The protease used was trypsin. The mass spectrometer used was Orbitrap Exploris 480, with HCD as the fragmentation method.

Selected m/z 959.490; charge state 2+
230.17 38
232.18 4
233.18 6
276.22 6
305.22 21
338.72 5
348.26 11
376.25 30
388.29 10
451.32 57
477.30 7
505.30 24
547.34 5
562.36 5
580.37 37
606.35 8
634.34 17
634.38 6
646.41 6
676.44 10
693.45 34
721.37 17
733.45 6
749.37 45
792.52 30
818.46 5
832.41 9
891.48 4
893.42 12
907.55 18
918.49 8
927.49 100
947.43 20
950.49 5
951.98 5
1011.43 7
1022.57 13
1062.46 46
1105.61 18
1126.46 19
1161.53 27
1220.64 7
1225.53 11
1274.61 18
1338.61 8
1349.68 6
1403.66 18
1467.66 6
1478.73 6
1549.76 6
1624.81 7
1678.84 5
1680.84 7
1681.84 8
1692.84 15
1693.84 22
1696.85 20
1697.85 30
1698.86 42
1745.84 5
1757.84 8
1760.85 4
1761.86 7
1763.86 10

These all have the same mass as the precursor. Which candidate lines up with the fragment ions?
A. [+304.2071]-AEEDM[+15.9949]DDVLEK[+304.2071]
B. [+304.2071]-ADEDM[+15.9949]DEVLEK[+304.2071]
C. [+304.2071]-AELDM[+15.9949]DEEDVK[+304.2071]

The answer is A, [+304.2071]-AEEDM[+15.9949]DDVLEK[+304.2071].

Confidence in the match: very strong, 99%
Fragment ions:
927.49: precursor-CH4SO++
451.32: y1+
1062.46: b7-CH4SO+
749.37: b4+
580.37: y2+
693.45: y3+
376.25: b1+
792.52: y4+
1161.53: b8-CH4SO+
505.30: b2+
305.22: whole tag
947.43: b6-CH4SO+
1126.46: b7+
1105.61: y7-CH4SO+
1274.61: b9-CH4SO+
907.55: y5+
1403.66: b10-CH4SO+
634.34: b3+
721.37: a4+
1022.57: y6+
348.26: a1+
1225.53: b8+
832.41: b5-CH4SO+
606.35: a3+
1338.61: b9+
1220.64: y8-CH4SO+
477.30: a2+
1011.43: b6+
1467.66: b10+
1478.73: y10-CH4SO+
1349.68: y9-CH4SO+
950.49: precursor-H2O++
562.36: y2-H2O+